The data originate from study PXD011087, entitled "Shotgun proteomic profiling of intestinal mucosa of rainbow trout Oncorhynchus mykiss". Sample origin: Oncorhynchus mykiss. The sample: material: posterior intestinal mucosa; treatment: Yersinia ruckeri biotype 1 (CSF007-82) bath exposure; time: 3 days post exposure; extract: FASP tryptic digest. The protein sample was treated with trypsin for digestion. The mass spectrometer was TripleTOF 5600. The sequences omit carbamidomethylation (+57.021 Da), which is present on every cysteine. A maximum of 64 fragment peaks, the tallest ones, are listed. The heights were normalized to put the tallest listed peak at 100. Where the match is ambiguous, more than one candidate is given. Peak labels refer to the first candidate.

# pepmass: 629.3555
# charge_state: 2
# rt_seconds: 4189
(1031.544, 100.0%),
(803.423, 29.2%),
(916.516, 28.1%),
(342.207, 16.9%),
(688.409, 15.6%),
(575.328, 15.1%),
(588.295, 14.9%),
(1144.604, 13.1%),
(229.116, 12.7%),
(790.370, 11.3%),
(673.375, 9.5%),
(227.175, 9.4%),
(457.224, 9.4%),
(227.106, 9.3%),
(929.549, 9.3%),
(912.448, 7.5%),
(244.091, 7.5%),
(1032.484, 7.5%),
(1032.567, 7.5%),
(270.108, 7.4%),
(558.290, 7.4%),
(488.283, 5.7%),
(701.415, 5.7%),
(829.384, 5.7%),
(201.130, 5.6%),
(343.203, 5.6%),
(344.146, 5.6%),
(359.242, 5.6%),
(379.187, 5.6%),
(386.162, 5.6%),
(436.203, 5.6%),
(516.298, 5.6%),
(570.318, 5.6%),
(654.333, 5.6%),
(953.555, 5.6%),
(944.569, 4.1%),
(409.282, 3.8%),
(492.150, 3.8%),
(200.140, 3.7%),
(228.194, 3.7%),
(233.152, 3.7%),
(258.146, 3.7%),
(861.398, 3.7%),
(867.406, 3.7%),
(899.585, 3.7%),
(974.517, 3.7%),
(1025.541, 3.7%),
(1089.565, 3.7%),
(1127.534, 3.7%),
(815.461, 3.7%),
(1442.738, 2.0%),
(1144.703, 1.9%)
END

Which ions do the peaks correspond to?
359.242: y_3 +ALR, 488.283: y_4 +E, 575.328: y_5 +S, 688.409: y_6 +I, 803.423: y_7 +D, 916.516: y_8 +I, 1031.544: y_9 +D, 1144.604: y_10 +L, 227.175: b_2 +IL, 342.207: b_3 +D, 570.318: b_5 +ID, 558.290: y_5-NH3, 344.146: internal DID

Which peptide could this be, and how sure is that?
ILDIDISEALR
Confidence in the match: confident
Other contenders: none close

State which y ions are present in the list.
y3, y4, y5, y6, y7, y8, y9 and y10.

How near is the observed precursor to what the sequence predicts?
The calculated value is m/z 629.3561, and the resulting error is -0.9 ppm.

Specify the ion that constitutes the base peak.
m/z 1031.544 is due to y_9, that is, the last 9 residues (DIDISEALR), charge 1+.

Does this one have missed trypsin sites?
No site was missed.